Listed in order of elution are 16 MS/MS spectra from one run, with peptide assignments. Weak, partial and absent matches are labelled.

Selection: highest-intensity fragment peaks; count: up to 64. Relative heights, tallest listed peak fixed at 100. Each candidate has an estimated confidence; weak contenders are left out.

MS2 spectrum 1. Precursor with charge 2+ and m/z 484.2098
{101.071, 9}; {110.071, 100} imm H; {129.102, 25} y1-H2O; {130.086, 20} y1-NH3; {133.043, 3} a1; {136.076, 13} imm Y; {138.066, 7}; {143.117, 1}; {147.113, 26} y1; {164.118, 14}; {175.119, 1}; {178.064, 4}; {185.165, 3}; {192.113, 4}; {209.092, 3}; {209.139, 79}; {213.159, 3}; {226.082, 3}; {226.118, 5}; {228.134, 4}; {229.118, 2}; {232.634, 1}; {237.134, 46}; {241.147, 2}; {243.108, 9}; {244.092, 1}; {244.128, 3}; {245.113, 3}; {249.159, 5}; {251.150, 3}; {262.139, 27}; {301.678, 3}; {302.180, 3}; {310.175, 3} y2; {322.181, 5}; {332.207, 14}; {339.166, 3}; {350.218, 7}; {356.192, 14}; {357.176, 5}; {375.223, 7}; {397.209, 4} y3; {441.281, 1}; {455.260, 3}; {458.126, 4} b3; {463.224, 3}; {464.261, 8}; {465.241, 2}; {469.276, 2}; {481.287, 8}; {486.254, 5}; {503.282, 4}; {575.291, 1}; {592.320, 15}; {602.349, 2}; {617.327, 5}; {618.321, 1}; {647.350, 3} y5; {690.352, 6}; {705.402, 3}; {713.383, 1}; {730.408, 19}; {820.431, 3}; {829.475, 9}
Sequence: C[Carbamidomethyl]C[Carbamidomethyl]HLSYK
Match confidence: 0.60

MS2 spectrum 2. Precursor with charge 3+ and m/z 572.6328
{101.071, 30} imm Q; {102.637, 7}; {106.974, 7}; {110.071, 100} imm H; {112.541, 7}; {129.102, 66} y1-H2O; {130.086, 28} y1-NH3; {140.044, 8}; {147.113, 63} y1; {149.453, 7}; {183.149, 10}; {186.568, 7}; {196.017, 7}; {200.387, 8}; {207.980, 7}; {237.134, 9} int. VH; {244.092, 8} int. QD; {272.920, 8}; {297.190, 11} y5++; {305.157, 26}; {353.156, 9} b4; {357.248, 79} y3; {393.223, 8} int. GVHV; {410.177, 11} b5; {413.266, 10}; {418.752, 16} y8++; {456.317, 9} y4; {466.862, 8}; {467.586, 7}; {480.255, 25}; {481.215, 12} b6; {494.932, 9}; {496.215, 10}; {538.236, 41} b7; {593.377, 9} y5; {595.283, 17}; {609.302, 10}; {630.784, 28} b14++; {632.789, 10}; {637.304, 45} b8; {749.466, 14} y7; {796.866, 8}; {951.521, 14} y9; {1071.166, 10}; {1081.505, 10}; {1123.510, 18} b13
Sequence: SGAHGAGVQDSGVHVPLK
Match confidence: 0.99
Backbone bonds with an ion: 12 of 17; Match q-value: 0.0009; Protein's organism: Equus caballus

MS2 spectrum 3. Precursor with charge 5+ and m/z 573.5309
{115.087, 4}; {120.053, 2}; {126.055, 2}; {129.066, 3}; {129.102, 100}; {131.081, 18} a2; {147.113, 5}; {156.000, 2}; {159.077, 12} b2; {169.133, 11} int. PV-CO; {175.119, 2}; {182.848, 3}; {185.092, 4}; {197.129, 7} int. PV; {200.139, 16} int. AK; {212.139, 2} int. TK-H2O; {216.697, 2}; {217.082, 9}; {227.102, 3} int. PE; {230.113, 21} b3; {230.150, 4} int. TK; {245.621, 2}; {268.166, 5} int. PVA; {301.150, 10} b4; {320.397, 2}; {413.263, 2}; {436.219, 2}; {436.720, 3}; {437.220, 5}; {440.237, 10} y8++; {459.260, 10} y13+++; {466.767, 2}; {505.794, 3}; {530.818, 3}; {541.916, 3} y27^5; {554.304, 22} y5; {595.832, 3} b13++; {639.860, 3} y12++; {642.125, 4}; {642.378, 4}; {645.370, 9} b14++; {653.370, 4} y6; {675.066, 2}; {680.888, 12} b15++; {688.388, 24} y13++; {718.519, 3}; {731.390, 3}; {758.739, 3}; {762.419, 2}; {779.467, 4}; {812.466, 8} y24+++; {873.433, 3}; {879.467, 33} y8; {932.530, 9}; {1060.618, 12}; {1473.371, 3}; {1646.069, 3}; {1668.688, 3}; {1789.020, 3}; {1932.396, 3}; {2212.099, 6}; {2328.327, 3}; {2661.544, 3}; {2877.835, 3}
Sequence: SAAAKPAAARPPTVAKPVATKPEVPRPQG
Match confidence: 0.90
Backbone bonds with an ion: 12 of 28; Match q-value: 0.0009; Protein's organism: Equus caballus

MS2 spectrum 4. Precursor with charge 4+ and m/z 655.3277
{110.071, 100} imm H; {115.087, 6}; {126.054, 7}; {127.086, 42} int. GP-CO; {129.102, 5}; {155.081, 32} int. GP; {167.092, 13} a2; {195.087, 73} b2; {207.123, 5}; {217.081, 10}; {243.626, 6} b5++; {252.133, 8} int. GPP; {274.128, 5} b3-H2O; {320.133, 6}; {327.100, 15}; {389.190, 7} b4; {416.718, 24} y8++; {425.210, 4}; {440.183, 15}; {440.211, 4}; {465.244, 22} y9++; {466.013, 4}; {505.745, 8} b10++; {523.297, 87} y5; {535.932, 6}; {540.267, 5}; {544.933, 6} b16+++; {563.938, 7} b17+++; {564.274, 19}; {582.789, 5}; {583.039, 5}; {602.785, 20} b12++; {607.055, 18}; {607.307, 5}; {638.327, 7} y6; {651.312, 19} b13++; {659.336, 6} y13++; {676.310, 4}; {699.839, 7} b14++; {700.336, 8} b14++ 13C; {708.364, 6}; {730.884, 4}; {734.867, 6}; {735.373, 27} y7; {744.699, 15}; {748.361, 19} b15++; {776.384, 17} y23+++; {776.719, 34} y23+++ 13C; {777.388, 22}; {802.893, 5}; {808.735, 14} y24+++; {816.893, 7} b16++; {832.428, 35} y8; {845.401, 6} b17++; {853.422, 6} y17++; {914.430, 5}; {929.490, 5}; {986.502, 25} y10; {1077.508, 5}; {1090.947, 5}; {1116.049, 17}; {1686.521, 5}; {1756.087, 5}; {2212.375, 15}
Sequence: HGPPPLGPC[Carbamidomethyl]PHGPPPHGPPPDGPPPR
Match confidence: 0.99
Backbone bonds with an ion: 16 of 25; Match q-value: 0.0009; Protein's organism: Equus caballus

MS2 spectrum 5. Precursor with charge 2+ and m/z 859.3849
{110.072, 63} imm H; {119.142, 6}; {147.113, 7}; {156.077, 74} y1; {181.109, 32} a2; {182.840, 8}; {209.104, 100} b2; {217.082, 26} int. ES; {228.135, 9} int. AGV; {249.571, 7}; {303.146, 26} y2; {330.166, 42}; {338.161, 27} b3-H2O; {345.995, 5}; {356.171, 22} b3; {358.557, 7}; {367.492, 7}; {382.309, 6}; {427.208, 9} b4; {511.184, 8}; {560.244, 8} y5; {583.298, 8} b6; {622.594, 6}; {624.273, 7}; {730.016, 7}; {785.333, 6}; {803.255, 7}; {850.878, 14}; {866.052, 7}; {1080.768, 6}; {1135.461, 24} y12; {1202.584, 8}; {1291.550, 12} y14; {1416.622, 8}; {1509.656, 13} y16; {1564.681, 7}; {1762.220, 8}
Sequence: HAFAGVGSGESASGEAFH
Match confidence: 0.90
Backbone bonds with an ion: 7 of 17; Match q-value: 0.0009; Protein's organism: Equus caballus

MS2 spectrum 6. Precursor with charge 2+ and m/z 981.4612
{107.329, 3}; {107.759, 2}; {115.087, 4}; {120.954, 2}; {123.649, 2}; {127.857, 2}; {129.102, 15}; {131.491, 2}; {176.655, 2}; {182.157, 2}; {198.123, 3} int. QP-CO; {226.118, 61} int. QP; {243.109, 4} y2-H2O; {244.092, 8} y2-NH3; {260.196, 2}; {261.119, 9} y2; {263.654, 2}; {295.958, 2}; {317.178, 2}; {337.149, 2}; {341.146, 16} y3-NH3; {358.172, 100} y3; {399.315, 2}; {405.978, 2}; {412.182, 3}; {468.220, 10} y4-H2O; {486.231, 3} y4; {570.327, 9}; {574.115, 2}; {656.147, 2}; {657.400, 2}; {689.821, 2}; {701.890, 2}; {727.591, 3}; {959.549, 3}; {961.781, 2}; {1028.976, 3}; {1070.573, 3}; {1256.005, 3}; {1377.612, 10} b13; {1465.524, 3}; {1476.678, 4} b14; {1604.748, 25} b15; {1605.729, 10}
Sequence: DGKPVESGFTTEEVQPQN
Match confidence: 0.60

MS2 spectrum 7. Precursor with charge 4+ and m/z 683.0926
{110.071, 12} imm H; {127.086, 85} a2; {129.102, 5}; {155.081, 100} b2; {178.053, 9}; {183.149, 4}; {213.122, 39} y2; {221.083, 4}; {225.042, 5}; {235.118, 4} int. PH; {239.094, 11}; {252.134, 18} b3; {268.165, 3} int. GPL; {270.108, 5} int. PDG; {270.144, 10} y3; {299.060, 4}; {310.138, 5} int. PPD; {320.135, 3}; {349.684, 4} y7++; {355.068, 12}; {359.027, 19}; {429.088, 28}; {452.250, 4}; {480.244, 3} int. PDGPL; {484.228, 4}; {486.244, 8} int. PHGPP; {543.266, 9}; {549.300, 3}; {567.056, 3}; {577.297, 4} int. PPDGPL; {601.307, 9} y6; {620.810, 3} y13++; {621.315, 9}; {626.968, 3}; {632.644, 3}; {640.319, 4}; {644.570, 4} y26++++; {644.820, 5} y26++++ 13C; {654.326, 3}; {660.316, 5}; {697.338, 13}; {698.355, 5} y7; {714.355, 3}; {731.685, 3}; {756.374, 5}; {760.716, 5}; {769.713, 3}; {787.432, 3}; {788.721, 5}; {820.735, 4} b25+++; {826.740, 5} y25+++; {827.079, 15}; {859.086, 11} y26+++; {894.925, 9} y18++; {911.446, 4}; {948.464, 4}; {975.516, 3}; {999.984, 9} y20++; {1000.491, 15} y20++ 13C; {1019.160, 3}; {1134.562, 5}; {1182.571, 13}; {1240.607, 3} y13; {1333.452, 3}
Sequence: GPPPDGPLPLGPC[Carbamidomethyl]PHGPPPHGPPPHGPP
Match confidence: 0.90
Backbone bonds with an ion: 9 of 27; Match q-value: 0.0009; Protein's organism: Equus caballus

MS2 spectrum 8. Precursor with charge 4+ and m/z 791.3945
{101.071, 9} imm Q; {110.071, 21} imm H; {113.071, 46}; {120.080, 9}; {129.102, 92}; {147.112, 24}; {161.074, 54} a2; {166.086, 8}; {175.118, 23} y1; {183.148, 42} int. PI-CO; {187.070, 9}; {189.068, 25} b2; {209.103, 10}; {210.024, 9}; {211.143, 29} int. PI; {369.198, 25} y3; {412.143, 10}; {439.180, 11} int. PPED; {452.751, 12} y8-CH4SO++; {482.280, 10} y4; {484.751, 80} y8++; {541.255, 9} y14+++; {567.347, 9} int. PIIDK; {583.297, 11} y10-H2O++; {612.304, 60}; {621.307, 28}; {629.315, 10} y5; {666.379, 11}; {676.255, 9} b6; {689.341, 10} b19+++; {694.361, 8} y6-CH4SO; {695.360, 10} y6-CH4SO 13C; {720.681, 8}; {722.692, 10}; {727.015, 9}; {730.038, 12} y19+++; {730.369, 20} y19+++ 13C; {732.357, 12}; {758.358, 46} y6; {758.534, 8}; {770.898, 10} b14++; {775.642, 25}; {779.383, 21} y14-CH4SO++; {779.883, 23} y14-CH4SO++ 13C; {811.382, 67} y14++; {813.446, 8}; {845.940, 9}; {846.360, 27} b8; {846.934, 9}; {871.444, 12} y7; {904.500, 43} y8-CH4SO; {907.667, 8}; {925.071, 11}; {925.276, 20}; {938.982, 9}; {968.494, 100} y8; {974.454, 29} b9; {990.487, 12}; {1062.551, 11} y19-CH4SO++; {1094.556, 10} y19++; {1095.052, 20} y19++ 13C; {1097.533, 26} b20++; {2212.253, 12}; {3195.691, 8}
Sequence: GMEDKDGLKPIIDKPPEDSQPLEM[Oxidation]LGHR as its M+1 isotope
Match confidence: 0.90
Backbone bonds with an ion: 13 of 27; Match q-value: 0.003; Protein's organism: Equus caballus

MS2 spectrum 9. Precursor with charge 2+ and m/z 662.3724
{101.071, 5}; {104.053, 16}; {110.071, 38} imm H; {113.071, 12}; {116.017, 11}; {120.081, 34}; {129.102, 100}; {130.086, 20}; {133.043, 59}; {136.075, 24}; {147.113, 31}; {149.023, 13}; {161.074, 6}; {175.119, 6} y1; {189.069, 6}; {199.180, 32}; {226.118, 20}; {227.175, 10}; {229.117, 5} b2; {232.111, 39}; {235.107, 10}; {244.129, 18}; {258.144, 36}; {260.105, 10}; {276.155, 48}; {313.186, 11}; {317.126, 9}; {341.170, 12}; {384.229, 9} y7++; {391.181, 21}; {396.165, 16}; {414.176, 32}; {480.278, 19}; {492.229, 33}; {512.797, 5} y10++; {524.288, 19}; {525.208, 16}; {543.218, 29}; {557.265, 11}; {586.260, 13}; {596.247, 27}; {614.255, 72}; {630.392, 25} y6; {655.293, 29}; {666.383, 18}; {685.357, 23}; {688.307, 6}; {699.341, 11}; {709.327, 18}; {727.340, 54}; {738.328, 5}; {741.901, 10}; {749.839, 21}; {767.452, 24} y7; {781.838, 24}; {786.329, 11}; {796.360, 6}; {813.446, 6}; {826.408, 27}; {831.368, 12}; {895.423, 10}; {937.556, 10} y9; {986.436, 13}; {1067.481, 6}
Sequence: LDASGLHGLTALR
Match confidence: 0.80

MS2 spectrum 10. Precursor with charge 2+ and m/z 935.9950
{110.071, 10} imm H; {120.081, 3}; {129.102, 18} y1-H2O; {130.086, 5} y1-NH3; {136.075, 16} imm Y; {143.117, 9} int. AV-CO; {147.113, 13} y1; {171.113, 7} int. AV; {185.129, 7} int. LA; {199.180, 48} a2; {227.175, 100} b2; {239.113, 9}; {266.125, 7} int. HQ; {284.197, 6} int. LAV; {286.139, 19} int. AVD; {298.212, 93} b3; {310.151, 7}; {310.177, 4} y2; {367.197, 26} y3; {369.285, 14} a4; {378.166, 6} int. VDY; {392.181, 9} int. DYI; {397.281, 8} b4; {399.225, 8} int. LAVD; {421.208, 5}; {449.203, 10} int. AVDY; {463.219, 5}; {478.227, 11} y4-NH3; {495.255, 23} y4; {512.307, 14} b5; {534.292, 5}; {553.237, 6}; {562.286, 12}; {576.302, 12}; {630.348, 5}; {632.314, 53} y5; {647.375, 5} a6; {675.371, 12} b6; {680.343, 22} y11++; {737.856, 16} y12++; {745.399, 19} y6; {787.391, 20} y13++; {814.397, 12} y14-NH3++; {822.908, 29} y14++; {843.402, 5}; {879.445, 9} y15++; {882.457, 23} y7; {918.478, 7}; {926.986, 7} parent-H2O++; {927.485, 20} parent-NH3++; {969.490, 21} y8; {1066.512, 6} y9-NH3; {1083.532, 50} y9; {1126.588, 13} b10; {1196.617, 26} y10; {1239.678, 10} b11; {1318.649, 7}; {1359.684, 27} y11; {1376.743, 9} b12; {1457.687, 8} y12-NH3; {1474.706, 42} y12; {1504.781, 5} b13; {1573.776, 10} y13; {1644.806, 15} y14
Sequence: LLAVDYINSHIHQGYK
Match confidence: 0.99
Backbone bonds with an ion: 15 of 15; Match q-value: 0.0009; Protein's organism: Equus caballus

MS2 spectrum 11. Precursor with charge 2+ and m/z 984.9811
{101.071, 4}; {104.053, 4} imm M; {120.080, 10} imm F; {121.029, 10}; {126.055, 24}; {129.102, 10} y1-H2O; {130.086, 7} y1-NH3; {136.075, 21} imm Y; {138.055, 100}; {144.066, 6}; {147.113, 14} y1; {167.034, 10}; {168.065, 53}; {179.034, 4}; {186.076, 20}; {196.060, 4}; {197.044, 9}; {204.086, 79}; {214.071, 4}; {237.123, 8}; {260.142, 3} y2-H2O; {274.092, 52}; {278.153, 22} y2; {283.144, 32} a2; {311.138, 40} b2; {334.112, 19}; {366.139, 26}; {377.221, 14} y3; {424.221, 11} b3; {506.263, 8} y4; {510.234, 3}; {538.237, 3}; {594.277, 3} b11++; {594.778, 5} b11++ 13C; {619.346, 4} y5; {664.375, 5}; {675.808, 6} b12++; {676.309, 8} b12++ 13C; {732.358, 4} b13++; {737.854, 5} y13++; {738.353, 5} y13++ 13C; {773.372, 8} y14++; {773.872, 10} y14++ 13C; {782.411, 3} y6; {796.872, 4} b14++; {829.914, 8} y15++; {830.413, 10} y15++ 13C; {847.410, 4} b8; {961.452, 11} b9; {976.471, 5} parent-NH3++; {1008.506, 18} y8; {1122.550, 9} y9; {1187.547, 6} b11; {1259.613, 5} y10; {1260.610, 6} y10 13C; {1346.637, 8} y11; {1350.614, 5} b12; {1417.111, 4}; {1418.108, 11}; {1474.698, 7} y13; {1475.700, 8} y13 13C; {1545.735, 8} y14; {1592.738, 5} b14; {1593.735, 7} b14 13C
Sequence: FYIAGASHNPEYLEVMK
Match confidence: 0.99
Backbone bonds with an ion: 13 of 16; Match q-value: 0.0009; Protein's organism: Equus caballus

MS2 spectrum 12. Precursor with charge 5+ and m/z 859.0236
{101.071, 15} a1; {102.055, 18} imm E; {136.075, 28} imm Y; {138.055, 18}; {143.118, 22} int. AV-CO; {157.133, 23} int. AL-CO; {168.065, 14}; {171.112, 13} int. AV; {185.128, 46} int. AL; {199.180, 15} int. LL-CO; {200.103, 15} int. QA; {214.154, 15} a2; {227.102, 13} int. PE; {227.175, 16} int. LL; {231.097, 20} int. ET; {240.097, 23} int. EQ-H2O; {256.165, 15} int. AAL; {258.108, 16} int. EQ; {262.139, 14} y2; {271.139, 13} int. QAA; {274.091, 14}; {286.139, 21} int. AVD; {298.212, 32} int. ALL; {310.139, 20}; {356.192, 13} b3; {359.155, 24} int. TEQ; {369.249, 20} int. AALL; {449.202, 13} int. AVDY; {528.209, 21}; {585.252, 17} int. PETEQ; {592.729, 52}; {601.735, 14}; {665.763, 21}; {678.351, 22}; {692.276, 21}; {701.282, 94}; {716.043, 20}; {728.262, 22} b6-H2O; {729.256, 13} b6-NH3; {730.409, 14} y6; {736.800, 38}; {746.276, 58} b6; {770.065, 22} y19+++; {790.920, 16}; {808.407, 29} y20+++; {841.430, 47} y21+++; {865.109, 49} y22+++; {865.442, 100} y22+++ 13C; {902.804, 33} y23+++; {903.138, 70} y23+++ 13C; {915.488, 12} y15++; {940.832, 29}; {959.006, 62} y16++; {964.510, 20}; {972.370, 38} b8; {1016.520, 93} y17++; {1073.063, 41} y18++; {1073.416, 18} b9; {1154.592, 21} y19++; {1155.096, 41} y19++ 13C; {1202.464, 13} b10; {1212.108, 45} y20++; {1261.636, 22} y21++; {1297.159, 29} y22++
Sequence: QLNC[Carbamidomethyl]DDPETEQAALLAVDYIN[Deamidated]SHIHQGYKHVLNQIDK
Match confidence: 0.80

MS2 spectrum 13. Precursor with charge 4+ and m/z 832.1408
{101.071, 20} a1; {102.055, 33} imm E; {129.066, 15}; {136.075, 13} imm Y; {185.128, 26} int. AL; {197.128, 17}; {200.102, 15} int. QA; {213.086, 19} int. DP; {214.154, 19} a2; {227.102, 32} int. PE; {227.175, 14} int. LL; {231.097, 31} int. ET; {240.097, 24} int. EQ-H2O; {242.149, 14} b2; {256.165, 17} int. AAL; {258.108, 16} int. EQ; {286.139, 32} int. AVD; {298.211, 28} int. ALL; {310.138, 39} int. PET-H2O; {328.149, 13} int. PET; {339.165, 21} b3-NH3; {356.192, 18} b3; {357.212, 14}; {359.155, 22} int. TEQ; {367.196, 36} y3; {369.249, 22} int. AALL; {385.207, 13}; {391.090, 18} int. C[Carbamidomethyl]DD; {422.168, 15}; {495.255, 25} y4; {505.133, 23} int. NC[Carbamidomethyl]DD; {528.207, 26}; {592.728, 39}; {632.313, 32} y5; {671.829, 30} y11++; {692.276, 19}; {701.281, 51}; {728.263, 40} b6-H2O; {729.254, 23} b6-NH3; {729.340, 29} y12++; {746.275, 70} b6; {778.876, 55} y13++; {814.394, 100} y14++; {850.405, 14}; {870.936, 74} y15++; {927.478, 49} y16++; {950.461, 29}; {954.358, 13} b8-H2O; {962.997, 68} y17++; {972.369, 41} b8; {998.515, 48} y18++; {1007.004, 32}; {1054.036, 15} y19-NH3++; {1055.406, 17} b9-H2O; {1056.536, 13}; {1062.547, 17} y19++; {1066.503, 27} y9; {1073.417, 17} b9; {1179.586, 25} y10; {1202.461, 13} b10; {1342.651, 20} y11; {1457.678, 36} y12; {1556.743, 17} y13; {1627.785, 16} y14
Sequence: QLNC[Carbamidomethyl]DDPETEQAALLAVDYIN[Ammonia-loss]SHIHQGYK
Match confidence: 0.70

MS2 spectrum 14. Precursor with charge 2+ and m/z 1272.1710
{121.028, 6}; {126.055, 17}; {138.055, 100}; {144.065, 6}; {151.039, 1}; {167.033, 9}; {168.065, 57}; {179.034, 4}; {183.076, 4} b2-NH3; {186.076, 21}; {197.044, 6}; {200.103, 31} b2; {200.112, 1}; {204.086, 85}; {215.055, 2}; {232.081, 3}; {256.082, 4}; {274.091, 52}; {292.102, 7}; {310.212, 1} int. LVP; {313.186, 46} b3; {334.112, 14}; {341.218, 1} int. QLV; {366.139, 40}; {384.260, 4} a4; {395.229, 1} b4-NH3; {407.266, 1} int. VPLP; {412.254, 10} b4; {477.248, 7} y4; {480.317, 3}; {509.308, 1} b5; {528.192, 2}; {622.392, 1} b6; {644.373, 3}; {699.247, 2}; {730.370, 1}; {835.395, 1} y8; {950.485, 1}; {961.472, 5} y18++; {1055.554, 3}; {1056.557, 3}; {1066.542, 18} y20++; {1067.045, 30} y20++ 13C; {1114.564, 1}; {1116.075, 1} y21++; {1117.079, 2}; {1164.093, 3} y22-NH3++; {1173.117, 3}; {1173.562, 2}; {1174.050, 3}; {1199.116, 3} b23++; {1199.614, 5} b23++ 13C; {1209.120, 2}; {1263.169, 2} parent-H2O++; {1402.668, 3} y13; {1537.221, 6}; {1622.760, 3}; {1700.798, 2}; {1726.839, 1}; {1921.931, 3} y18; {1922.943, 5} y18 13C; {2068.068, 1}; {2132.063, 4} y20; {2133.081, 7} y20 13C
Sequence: AQLVPLPVSVHVEFAVAATDC[Carbamidomethyl]VAK with a sodium ion in place of a proton (+21.982 Da); the site is not settled
Match confidence: 0.40

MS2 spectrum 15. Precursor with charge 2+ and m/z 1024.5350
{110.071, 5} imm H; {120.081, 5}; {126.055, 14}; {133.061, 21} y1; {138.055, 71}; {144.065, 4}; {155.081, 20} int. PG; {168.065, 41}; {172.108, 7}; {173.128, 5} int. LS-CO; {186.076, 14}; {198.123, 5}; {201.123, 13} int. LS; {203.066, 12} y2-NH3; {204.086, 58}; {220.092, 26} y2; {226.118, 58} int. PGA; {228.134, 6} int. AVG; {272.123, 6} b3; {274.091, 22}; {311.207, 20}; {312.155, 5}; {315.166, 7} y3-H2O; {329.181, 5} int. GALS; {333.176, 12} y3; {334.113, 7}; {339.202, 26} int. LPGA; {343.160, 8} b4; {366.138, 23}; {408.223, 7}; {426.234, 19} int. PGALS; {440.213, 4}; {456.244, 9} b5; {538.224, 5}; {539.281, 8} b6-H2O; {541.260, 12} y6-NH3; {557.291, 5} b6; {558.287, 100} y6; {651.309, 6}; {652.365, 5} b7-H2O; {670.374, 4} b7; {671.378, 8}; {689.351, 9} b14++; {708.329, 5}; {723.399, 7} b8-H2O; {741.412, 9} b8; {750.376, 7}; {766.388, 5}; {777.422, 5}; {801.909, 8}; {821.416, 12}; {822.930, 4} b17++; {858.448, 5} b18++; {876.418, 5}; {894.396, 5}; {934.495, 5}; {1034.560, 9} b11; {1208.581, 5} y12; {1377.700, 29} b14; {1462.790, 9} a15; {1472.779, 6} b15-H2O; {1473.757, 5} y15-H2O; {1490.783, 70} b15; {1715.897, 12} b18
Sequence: VGDALTLAVGHLDDLPGALSN
Match confidence: 0.99
Backbone bonds with an ion: 14 of 20; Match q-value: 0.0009

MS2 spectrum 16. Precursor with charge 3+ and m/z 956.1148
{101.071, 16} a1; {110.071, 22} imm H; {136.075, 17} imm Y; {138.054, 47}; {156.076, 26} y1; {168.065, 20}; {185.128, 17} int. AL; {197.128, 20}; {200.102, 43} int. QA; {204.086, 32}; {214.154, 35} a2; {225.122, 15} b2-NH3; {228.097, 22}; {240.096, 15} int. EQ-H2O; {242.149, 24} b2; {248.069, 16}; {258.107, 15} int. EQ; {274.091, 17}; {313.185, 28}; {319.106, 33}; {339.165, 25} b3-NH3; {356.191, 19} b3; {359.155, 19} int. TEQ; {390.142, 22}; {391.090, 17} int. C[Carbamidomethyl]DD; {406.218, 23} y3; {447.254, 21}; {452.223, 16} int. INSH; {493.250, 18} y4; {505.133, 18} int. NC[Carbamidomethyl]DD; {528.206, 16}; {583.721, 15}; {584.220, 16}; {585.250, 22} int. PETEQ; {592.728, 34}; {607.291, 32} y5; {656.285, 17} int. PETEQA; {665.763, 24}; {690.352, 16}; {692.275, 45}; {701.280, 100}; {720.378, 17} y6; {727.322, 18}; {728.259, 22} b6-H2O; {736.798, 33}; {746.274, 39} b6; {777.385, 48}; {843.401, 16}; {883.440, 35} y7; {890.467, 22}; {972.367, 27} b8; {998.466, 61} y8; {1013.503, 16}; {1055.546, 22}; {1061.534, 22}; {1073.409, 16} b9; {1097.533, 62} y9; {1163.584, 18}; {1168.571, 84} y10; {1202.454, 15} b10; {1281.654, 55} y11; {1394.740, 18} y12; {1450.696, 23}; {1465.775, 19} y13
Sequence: QLNC[Carbamidomethyl]DDPETEQAALLAVDYINSHIH
Match confidence: 0.99
Backbone bonds with an ion: 18 of 24; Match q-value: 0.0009; Protein's organism: Equus caballus

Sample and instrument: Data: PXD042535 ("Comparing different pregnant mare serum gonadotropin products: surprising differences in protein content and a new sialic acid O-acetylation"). Organism(s): Equus caballus. 50 µg of each product digested by modified FASP (3K MWCO filter, DTT reduction, iodoacetamide alkylation) with trypsin or GluC for 16 h, C18 ZipTip desalting; LC-MS/MS on Q Exactive. Peptides were generated by digestion with trypsin. The instrument used was Q Exactive.